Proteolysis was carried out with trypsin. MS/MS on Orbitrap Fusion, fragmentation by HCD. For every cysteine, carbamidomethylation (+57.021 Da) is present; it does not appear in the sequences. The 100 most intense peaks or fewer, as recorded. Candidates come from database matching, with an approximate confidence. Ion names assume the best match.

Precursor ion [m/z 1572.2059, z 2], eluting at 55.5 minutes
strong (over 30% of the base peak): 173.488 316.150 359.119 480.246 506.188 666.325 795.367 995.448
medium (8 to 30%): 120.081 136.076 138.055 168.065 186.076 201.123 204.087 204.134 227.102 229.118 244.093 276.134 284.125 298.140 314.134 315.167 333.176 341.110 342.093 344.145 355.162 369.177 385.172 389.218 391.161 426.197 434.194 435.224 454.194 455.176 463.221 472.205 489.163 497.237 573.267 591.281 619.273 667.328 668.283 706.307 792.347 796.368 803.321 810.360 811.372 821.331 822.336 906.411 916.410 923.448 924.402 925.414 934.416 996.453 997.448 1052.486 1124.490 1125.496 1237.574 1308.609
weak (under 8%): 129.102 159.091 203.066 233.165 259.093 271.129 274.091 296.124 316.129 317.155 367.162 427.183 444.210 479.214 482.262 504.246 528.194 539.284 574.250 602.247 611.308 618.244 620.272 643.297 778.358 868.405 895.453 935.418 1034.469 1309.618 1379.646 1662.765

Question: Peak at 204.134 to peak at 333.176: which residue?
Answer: A gap of 129.042 fits glutamate (E), residue mass 129.043.

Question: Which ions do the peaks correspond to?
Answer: F immonium 120.08 | y1-H2O 129.10 | Y immonium 136.08 | W immonium 159.09 | internal DL-CO 201.12 | b2 203.07 | y2 204.13 | internal PE 227.10 | internal DL 229.12 | internal QD 244.09 | internal EE 259.09 | internal FQ 276.13 | internal GPE 284.13 | internal PDT-H2O 296.12 | b3-H2O 298.14 | internal PDT 314.13 | y3-H2O 315.17 | internal EW 316.13 | b3 316.15 | b3 iso1 317.16 | y3 333.18 | internal DDL 344.15 | internal AGPE 355.16 | internal QDD 359.12 | internal PEAA 369.18 | internal PDTA 385.17 | internal LFQ 389.22 | internal FQD 391.16 | a4 435.22 | b4 463.22 | internal QDDL 472.21 | y4 480.25 | internal PEAAL 482.26 | internal DLFQ 504.25 | internal FQDD 506.19 | b5-H2O 573.27 | b5-NH3 574.25 | b5 591.28 | internal PEAALE 611.31 | y5 666.33 | y5 iso1 667.33 | b6 706.31 | y6 795.37 | y6 iso1 796.37 | b7-H2O 803.32 | b7 821.33 | b7 iso1 822.34 | b8-H2O 916.41 | y7 924.40 | b8 934.42 | b8 iso1 935.42 | y8 995.45 | y8 iso1 996.45 | y9 1124.49 | y9 iso1 1125.50 | y10 1237.57 | y11 1308.61 | y11 iso1 1309.62 | y12 1379.65 | y15 1662.77

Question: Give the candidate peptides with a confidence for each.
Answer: SDLFQDDLYPDTAGPEAALEAEEWFEGK
Match probability: 99%

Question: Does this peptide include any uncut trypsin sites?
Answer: There are none.